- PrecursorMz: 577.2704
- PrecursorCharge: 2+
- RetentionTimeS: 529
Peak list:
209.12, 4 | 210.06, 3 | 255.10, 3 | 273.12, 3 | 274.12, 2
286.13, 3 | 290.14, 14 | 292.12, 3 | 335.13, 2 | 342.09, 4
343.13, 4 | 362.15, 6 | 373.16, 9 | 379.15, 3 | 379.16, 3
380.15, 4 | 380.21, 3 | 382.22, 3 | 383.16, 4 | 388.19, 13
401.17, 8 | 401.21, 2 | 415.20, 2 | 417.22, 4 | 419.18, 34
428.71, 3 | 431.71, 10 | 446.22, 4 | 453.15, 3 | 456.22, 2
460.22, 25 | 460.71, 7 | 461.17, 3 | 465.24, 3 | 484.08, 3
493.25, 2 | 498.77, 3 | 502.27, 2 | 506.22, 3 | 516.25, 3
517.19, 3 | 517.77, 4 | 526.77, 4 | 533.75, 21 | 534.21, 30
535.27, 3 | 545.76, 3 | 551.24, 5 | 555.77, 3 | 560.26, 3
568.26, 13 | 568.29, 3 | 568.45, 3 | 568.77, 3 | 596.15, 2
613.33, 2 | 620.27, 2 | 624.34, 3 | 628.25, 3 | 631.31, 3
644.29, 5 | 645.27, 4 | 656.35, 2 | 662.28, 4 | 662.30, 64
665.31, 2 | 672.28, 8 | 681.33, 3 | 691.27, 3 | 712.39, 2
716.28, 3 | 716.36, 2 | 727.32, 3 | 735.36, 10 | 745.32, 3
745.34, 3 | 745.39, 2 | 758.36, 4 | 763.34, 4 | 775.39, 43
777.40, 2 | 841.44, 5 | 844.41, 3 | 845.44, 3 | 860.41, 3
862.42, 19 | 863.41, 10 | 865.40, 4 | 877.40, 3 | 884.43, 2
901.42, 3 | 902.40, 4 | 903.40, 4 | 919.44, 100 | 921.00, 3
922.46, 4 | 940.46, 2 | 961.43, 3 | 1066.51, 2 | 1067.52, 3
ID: SFGSLKDEDR
Estimated confidence: 99%
Modifications: none
Molecular formula: C48H76N14O19
Monoisotopic mass: 1152.5411 Da
Precursor mass error: -12.9 ppm
Explained intensity: 63%
Bonds covered: 8 of 9
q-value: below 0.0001
Order not fixed by the main ion series: D9-R10
Ions assigned: y2 at 290.14; y3 at 419.18; y4 at 534.21; y5 at 662.30; y6 at 775.39; y6^2 at 388.19; y7 at 862.42; y7^2 at 431.71; y8 at 919.44; y8^2 at 460.22; y9 at 1066.51; y9^2 at 533.75; b3 at 292.12; b4 at 379.16; b7 at 735.36; y2-NH3 at 273.12; y3-H2O at 401.17; y5-H2O at 644.29; y5-NH3 at 645.27; y6-NH3 at 758.36; y7-H2O at 844.41; y8-H2O at 901.42; y8-NH3 at 902.40; b3-H2O at 274.12; prec-H2O^2 at 568.26

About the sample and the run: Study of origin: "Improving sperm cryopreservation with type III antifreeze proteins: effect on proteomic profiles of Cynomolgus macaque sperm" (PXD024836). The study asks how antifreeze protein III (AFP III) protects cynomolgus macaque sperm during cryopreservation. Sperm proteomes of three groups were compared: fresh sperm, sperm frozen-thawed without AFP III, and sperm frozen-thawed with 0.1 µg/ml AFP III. Recorded for this sample: organism: Macaca fascicularis; material: sperm. Digestion was done with trypsin. Recorded on timsTOF Pro.